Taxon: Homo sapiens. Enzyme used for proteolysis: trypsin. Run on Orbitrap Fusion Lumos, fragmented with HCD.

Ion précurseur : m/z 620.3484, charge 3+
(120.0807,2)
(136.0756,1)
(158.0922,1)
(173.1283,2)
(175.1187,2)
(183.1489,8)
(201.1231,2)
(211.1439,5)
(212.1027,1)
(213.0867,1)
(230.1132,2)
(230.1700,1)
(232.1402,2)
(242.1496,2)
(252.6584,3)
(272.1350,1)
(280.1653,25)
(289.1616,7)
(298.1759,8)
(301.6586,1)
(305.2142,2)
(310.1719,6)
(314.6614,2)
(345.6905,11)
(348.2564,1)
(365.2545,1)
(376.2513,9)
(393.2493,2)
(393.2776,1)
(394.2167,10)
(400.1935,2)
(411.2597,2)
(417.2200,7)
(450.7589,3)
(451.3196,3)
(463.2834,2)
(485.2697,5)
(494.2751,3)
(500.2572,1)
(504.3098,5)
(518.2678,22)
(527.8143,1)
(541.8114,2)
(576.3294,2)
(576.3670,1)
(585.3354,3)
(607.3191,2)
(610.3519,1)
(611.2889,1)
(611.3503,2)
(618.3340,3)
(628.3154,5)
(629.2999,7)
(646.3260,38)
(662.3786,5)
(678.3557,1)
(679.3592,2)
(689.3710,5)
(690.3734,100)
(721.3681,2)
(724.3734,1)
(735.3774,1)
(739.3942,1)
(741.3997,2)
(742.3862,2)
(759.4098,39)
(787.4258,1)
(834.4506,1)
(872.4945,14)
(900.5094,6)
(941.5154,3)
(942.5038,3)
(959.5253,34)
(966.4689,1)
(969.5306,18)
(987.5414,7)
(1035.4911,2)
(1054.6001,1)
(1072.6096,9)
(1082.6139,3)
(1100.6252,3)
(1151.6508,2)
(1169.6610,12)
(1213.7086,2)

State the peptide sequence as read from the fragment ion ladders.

For precursor m/z 620.3484 and charge 3+: neutral mass 1858.023 Da.

y ladder (C-terminus first), start = water + proton (19.018):
y1 175.1187: +156.1009 = R
y2 232.1402: +57.0215 = G
y3 289.1616: +57.0214 = G
y4 417.2200: +128.0584 = Q
y5 518.2678: +101.0478 = T
y6 646.3260: +128.0582 = Q
y7 759.4098: +113.0838 = L/I
y8 872.4945: +113.0847 = L/I
y9 959.5253: +87.0308 = S
y10 1072.6096: +113.0843 = L/I
y11 1169.6610: +97.0514 = P
Last y ion to MH+: 689.37 = residues not identified by this step

For the b series, read from the N-terminus and start from a proton (1.007):
b1 376.2513: +375.2440 = A with the terminal +304.21
b2 504.3098: +128.0585 = Q
b? 690.3734: +186.0636 = tentatively W, or A + D, or E + G, order unknown
b? 787.4258: +97.0524 = P
b? 900.5094: +113.0836 = L/I
b? 987.5414: +87.0320 = S
b? 1100.6252: +113.0838 = L/I
b? 1213.7086: +113.0834 = L/I

Combined: (tmtpro)-AQ{186.0636}PLSLLQTQGGR. These steps give only the mass of each gap. L is written for L/I.

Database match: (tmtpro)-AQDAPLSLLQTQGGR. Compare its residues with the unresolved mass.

186.0636: DA, 186.064 by calculation
Whole peptide: calculated 1858.023 Da, measured 1858.023.

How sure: 99%
Labelled peaks:
y1: 175.1187
y2: 232.1402
y3: 289.1616
y4: 417.2200
y5: 518.2678
y6: 646.3260
y7: 759.4098
y8: 872.4945
y9: 959.5253
y10: 1072.6096
y11: 1169.6610
y11^2+: 585.3354
b1: 376.2513
b2: 504.3098
b4: 690.3734
b5: 787.4258
b6: 900.5094
b7: 987.5414
b8: 1100.6252
b9: 1213.7086
y1-NH3: 158.0922
y3-NH3: 272.1350
y4-NH3: 400.1935
y5-H2O: 500.2572
y6-H2O: 628.3154
y6-NH3: 629.2999
y6-H2O^2+: 314.6614
y7-H2O: 741.3997
y9-H2O: 941.5154
y9-NH3: 942.5038
y10-H2O: 1054.6001
y11-H2O: 1151.6508
y11-H2O^2+: 576.3294
b7-H2O: 969.5306
b8-H2O: 1082.6139
a1: 348.2564
a4: 662.3786
internal LS-CO: 173.1283
internal PL-CO: 183.1489
internal LS: 201.1231
internal PL: 211.1439
internal QT-H2O: 212.1027
internal QT: 230.1132
internal LQ: 242.1496
internal PLS-H2O: 280.1653
internal PLS: 298.1759
internal PLSL: 411.2597
tag ion: 305.2142